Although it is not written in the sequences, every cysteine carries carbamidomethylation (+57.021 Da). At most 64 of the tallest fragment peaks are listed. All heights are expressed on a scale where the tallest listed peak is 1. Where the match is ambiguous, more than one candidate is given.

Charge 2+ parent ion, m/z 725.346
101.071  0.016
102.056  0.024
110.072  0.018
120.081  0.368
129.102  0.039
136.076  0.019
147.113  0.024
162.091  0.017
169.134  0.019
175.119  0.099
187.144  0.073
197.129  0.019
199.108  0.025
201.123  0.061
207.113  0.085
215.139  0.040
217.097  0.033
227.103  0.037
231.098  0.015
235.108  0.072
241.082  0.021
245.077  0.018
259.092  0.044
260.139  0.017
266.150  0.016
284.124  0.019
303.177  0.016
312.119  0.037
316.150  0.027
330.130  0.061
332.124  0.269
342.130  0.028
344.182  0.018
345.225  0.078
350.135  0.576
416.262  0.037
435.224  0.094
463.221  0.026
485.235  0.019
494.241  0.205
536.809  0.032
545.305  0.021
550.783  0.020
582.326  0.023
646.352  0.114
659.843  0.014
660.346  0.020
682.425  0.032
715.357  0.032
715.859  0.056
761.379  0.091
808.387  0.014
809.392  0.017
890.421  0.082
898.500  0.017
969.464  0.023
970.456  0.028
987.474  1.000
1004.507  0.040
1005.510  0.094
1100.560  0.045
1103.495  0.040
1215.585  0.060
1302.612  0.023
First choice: FSDLPEDTELQR [confident, 99%]
Formula: C62H96N16O24 | Explained intensity: 77% | Cleavages seen: 11 of 11 | Measured neutral mass: 1448.677 Da
Assigned peaks:
m/z 175.119: y1
m/z 303.177: y2
m/z 416.262: y3
m/z 545.305: y4
m/z 646.352: y5
m/z 761.379: y6
m/z 890.421: y7
m/z 987.474: y8
m/z 494.241: y8^2+
m/z 1100.560: y9
m/z 550.783: y9^2+
m/z 1215.585: y10
m/z 1302.612: y11
m/z 235.108: b2
m/z 350.135: b3
m/z 463.221: b4
m/z 969.464: y8-H2O
m/z 970.456: y8-NH3
m/z 485.235: y8-H2O^2+
m/z 217.097: b2-H2O
m/z 332.124: b3-H2O
m/z 207.113: a2
m/z 435.224: a4
m/z 199.108: PE-CO internal
m/z 227.103: PE internal
m/z 231.098: TE internal
m/z 245.077: ED internal
m/z 316.150: SDL internal
m/z 342.130: PED internal
m/z 344.182: TEL internal
m/z 101.071: imm. Q
m/z 102.056: imm. E
m/z 120.081: imm. F

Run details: This one is from Homo sapiens. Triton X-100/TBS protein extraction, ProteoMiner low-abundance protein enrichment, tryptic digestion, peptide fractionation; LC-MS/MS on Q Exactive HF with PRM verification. Sample conditions: material: bladder tissue; method: LC-MS/MS, Q Exactive HF. Peptides were fragmented with HCD.